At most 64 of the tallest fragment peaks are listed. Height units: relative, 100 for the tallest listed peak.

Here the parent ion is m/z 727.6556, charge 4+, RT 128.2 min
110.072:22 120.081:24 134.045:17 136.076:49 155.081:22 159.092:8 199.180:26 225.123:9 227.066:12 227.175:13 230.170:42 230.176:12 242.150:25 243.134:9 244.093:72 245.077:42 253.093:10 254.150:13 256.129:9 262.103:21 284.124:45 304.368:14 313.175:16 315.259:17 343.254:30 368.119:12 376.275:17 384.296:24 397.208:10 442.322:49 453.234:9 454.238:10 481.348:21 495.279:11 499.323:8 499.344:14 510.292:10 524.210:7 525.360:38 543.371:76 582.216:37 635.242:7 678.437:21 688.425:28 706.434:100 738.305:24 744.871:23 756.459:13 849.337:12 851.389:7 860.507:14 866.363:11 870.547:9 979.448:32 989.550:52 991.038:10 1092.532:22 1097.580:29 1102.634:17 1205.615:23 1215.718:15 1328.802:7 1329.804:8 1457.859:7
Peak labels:
y1 +D 134.05
y2 +Q 262.10
b1 +[TMT6plex]-I 343.25
b2 +V 442.32
b3 +T 543.37
b4 +Y 706.43
b6 +PG 860.51
b7 +E 989.55
b8 +L 1102.63
b9 +L 1215.72
b10 +L 1328.80
b18^2 1097.58
y2-H2O 244.09
y2-NH3 245.08
b3-H2O 525.36
b4-H2O 688.43
a1 315.26
a4 678.44
internal PG 155.08
internal LL-CO 199.18
internal EL-H2O 225.12
internal LL 227.18
internal LQ 242.15
internal EL 243.13
internal HD 253.09
internal PGE 284.12
internal HDD 368.12
internal PGEL 397.21
internal PGELL 510.29
imm(H) 110.07
imm(Y) 136.08
whole tag 230.17
b10 iso1 1329.80
Candidates, best first:
  [TMT6plex]-IVTYPGELLLQGVHDDVDIILLQD, secure
Modified residues: a TMT 6/10/11-plex tag on the N-terminus
Mass error: +3.1 ppm
Cleavages seen: 12 of 23
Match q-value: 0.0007
Protein match: Costars family protein ABRACL (ABRACL, Q9P1F3)
Residues: 58-81
Residues whose order the peaks leave open: P5-G6, Q11-D18

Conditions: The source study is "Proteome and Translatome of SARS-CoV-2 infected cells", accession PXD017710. The sample was taken from Homo sapiens. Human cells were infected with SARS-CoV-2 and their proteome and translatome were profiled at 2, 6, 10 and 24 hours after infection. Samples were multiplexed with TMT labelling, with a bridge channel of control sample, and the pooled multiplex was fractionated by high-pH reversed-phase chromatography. The peptides result from digestion with trypsin. How were the spectra acquired? On Q Exactive HF, using HCD.